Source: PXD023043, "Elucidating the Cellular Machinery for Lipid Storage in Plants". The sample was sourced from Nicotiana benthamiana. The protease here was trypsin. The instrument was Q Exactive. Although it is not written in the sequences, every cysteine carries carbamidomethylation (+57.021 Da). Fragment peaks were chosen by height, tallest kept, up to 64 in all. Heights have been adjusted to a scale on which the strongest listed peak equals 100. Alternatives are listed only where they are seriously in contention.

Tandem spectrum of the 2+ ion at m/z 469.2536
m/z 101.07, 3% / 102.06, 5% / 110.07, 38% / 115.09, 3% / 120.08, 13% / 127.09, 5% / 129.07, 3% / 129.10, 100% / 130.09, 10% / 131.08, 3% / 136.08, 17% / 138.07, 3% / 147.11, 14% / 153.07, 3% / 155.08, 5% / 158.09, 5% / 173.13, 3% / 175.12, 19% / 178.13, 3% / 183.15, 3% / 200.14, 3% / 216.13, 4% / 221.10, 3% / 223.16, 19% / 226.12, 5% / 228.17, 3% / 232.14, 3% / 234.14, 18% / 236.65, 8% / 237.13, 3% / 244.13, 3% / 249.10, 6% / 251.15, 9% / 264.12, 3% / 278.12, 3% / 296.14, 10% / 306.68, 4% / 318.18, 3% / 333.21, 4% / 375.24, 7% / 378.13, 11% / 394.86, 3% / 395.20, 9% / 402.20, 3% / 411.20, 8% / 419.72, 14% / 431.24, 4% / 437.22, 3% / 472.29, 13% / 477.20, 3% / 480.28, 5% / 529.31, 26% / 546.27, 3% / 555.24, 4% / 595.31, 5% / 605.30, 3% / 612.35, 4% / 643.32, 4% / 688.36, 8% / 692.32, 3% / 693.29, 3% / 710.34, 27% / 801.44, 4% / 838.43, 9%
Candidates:
* VKDDFVSK | 99%
Mods: none; Elemental formula: C42H68N10O14; Calculated mass: 936.4916 Da; Precursor mass error: +1.1 ppm; Explained intensity: 46%; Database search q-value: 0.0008; Neutral mass: 936.493 Da; Residues whose order the peaks leave open: none
Peak assignments:
m/z 101.07, 3% "n/a" / 102.06, 5% "n/a" / 110.07, 38% "n/a" / 115.09, 3% "n/a" / 120.08, 13% "immonium F" / 127.09, 5% "n/a" / 129.07, 3% "n/a" / 129.10, 100% "y1-H2O" / 130.09, 10% "y1-NH3" / 131.08, 3% "n/a" / 136.08, 17% "n/a" / 138.07, 3% "n/a" / 147.11, 14% "y1" / 153.07, 3% "n/a" / 155.08, 5% "n/a" / 158.09, 5% "n/a" / 173.13, 3% "n/a" / 175.12, 19% "n/a" / 178.13, 3% "n/a" / 183.15, 3% "n/a" / 200.14, 3% "n/a" / 216.13, 4% "y2-H2O" / 221.10, 3% "b4-NH3²⁺" / 223.16, 19% "n/a" / 226.12, 5% "n/a" / 228.17, 3% "b2" / 232.14, 3% "n/a" / 234.14, 18% "y2" / 236.65, 8% "n/a" / 237.13, 3% "n/a" / 244.13, 3% "n/a" / 249.10, 6% "n/a" / 251.15, 9% "n/a" / 264.12, 3% "n/a" / 278.12, 3% "n/a" / 296.14, 10% "n/a" / 306.68, 4% "n/a" / 318.18, 3% "n/a" / 333.21, 4% "y3" / 375.24, 7% "n/a" / 378.13, 11% "internal-DDF" / 394.86, 3% "n/a" / 395.20, 9% "n/a" / 402.20, 3% "n/a" / 411.20, 8% "y7-NH3²⁺" / 419.72, 14% "y7²⁺" / 431.24, 4% "n/a" / 437.22, 3% "n/a" / 472.29, 13% "n/a" / 477.20, 3% "internal-DDFV" / 480.28, 5% "y4" / 529.31, 26% "n/a" / 546.27, 3% "n/a" / 555.24, 4% "n/a" / 595.31, 5% "y5" / 605.30, 3% "b5" / 612.35, 4% "n/a" / 643.32, 4% "n/a" / 688.36, 8% "n/a" / 692.32, 3% "y6-H2O" / 693.29, 3% "n/a" / 710.34, 27% "y6" / 801.44, 4% "n/a" / 838.43, 9% "y7"
Apparently also in the isolation window: SAHVCSSM(ox)GPSIR/3 at m/z 468.88, with 175.12 -> y1; 296.14 -> b3; 375.24 -> y3; 395.20 -> b4; 472.29 -> y4; 529.31 -> y5; 555.24 -> b5